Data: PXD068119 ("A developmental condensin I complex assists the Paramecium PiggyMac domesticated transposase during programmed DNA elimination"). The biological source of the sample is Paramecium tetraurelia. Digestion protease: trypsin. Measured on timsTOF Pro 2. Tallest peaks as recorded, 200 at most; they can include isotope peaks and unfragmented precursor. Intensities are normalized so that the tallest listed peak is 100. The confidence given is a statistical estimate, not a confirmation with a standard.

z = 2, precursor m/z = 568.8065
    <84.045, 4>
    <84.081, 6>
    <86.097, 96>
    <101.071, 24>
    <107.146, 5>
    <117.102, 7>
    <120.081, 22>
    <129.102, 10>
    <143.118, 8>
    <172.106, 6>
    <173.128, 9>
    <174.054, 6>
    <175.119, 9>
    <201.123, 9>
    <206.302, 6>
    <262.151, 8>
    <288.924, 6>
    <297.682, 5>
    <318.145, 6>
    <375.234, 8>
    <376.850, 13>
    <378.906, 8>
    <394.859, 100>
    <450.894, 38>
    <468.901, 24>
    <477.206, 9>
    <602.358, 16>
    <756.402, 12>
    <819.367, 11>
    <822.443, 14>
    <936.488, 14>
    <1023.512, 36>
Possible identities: {"LSNGYNILSR": 0.99}
Share of listed intensity explained: 39% | Cleavages seen: 7 of 9 | Source protein: Chromosome undetermined scaffold_12, whole genome shotgun sequence (GSPATT00005171001, A0BPF5) | Residues: 56-65 | Order not fixed by the main ion series: G4-Y5, N6-I7
Peak identities: immonium L/I = 86.097, y9 = 1023.512, y5 = 602.358, y8 = 936.488, y7 = 822.443, y1 = 175.119, a2 = 173.128, b2 = 201.123, y3 = 375.234, y2 = 262.151